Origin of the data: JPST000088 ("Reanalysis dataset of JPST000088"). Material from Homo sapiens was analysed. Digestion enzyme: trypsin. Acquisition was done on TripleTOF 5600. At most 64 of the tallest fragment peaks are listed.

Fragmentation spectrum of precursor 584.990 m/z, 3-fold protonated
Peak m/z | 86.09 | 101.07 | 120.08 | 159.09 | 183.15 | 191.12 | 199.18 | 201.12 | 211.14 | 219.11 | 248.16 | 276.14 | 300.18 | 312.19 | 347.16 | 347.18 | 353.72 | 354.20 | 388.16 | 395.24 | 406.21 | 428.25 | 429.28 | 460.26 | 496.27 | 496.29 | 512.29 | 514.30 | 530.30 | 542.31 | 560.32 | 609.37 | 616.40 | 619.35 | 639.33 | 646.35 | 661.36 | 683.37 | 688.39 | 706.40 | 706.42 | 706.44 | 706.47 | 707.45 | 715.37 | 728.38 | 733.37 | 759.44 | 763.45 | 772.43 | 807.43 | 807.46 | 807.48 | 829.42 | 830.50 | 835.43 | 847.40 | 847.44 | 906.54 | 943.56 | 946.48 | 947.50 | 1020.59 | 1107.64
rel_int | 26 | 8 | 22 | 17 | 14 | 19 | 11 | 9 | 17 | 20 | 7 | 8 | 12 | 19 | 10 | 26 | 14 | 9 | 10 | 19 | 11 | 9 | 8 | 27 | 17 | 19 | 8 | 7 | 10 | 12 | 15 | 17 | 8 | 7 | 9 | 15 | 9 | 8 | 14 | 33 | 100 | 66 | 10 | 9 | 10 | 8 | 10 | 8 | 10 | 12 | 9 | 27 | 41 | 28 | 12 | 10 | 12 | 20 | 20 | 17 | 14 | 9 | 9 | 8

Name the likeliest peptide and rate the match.
AFQLWSNVTPLTFTK [99%]

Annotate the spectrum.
[(248.16, "y2"), (395.24, "y3"), (609.37, "y5"), (706.42, "y6"), (807.46, "y7"), (906.54, "y8"), (219.11, "b2"), (347.18, "b3"), (460.26, "b4"), (733.37, "b6"), (847.40, "b7"), (946.48, "b8"), (191.12, "a2"), (388.16, "int WSN"), (86.09, "imm. L/I"), (120.08, "imm. F"), (159.09, "imm. W")]

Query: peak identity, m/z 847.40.
Peak m/z 847.40 -> b7: the first 7 residues (AFQLWSN), charge 1+.